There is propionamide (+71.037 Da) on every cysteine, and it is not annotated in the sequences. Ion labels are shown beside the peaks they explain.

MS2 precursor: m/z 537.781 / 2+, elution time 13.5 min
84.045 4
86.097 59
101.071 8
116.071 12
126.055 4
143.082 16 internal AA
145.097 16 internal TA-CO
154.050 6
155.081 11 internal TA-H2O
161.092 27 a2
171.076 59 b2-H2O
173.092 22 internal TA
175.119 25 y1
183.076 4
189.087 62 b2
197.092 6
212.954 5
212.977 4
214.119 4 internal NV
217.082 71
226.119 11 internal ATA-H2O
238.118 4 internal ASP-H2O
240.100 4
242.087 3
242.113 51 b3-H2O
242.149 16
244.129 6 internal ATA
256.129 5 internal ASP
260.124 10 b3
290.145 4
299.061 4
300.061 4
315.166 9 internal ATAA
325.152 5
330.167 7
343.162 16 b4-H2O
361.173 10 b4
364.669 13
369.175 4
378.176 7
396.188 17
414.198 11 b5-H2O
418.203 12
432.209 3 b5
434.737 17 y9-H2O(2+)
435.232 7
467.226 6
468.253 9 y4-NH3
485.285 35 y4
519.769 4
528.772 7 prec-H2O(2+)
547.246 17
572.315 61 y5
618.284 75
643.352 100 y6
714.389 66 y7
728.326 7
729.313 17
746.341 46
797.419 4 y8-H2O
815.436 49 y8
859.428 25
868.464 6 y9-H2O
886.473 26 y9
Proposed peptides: {"STATAASPNVR": "confident, 99%"}
Mods: none
Intensity explained: 61%
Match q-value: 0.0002
Peptide ends: one end was not made by the enzyme
Stretches of unproven order: S1-T2, P8-V10

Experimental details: Sampled organism(s): Bos taurus. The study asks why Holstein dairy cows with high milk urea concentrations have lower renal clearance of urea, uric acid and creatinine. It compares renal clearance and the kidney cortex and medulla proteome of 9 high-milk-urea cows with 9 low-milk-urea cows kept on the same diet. Conditions of this sample: strain: German Holstein; material: kidney cortex and medulla; medium: total mixed ration, 15% crude protein. Proteins were subjected to digestion with trypsin. Spectrometer: Q Exactive HF.